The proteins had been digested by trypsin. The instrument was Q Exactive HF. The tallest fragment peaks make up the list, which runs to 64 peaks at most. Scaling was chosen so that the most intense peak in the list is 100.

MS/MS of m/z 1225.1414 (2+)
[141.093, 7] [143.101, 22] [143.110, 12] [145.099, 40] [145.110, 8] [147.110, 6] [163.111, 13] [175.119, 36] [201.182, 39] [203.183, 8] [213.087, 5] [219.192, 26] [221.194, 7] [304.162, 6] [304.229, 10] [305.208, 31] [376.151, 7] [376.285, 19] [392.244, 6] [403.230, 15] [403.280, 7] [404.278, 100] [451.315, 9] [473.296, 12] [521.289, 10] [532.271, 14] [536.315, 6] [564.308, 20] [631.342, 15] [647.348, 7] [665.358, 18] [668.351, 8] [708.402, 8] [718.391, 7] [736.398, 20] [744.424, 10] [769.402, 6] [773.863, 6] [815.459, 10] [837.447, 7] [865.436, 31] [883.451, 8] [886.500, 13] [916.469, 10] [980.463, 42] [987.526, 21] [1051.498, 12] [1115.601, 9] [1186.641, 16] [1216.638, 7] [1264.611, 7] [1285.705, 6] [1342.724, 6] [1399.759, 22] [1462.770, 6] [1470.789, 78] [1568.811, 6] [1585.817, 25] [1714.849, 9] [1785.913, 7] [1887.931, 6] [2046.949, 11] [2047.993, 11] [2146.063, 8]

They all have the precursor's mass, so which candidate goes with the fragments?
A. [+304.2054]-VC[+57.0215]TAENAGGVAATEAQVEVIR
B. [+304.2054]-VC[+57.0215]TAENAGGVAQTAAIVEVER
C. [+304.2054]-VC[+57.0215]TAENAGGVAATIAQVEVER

B
In terms of matched b and y ions, the counts are 12 for A, 19 for B and 16 for C.

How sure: 99%
Annotation: 175.119 -> y1, 304.162 -> y2, 376.285 -> a1, 403.230 -> y3, 404.278 -> b1, 532.271 -> y4, 536.315 -> a2, 564.308 -> b2, 631.342 -> y5, 647.348 -> b3-H2O, 665.358 -> b3, 708.402 -> a4, 718.391 -> b4-H2O, 736.398 -> b4, 744.424 -> y6, 815.459 -> y7, 837.447 -> a5, 865.436 -> b5, 886.500 -> y8, 1115.601 -> y10, 1186.641 -> y11, 1285.705 -> y12, 1342.724 -> y13, 1399.759 -> y14, 1470.789 -> y15